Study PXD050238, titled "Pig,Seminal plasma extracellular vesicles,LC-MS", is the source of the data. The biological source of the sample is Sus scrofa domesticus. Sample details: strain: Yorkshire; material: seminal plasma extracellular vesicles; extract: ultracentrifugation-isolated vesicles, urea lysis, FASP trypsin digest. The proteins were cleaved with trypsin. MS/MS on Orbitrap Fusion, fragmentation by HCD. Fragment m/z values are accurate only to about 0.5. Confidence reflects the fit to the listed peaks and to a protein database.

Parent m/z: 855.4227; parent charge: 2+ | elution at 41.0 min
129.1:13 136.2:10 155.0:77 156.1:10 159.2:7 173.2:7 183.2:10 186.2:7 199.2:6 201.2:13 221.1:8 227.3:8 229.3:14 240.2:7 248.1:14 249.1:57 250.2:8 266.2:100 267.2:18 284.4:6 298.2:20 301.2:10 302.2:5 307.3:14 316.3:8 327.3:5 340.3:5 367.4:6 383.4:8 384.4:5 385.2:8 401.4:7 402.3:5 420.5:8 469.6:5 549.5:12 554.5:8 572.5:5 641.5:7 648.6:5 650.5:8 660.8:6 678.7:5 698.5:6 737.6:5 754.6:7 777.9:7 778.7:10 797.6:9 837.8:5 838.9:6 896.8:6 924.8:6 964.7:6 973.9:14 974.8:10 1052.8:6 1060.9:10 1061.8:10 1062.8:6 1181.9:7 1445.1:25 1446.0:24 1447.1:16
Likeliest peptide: HQPTWSPEVVELC[Carbamidomethyl]K 0.99
Calculated mass: 1708.8243 Da | Backbone bonds with an ion: 7 of 13 | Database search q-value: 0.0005 | Source protein: Adenosine deaminase (ADA, A0A0B8RW47) | Position in protein: 157-170 | Taxon: Sus scrofa | Observed mass: 1708.831 Da | Order not shown by the fragments: H1-Q2, P3-W5, P7-V9, C13-K14
Fragment ions: 266.2 (b2) | 1445.1 (y12) | 1446.0 (y12 iso1) | 973.9 (y8) | 307.3 (y2) | 549.5 (y4) | 974.8 (y8 iso1) | 1060.9 (y9) | 420.5 (y3) | 650.5 (b5) | 159.2 (immonium W) | 737.6 (b6) | 648.6 (y5)